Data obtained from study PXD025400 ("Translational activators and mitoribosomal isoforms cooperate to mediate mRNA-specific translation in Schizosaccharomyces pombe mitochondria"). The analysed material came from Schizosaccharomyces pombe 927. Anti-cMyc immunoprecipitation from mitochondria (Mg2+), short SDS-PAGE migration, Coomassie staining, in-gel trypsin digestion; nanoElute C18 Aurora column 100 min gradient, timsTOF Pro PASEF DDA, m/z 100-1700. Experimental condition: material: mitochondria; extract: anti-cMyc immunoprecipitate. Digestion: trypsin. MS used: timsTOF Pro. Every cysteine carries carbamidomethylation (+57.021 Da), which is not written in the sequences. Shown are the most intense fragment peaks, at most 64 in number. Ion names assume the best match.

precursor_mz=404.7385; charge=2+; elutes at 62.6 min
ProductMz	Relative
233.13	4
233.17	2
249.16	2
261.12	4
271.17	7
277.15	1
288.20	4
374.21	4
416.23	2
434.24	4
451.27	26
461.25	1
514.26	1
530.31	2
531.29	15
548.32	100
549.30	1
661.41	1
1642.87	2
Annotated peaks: no ion series assigned
First choice: unassigned
Measured neutral mass: 807.462 Da